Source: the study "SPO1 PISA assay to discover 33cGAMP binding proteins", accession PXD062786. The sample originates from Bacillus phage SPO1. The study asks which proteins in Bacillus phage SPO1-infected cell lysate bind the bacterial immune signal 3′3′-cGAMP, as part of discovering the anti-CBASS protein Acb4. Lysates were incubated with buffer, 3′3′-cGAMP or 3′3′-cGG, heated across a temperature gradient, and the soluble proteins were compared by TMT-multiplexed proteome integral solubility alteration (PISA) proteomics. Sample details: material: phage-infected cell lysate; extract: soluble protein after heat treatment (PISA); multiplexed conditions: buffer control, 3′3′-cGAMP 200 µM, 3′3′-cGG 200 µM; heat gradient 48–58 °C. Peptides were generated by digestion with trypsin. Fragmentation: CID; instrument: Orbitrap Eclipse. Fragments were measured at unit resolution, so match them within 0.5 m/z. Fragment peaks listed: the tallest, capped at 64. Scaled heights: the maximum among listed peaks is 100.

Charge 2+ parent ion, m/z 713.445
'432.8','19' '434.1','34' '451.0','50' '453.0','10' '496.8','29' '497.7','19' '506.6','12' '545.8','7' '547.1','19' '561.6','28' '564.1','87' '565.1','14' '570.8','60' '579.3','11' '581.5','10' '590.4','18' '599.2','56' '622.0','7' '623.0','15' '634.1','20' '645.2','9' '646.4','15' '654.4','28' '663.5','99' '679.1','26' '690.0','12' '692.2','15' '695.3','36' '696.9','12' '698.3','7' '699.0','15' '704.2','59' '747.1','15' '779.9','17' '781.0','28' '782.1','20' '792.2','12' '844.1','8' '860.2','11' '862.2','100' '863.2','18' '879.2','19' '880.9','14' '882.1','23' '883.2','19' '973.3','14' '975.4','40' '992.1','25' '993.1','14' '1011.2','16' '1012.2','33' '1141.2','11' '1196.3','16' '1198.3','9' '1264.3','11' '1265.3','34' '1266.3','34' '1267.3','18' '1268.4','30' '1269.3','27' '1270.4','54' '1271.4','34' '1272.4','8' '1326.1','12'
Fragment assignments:
  451.0 y1
  564.1 y2
  679.1 y3
  792.2 y4
  879.2 y5
  496.8 y6²⁺
  434.1 b1
  547.1 b2
  634.1 b3
  747.1 b4
  862.2 b5
  975.4 b6
  844.1 b5-H2O
  704.2 prec-H2O²⁺
  565.1 y2 M+1
  863.2 b5 M+1
Likeliest peptide: (tmtpro)-ELSLDIK(tmtpro) (98%)
Mods: a TMTpro tag on the N-terminus and a TMTpro tag on K7 | Calculated mass: 1424.8736 Da | Backbone bonds with an ion: 6 of 6 | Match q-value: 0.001 | Neutral mass: 1424.875 Da | Residues the ladder does not order: none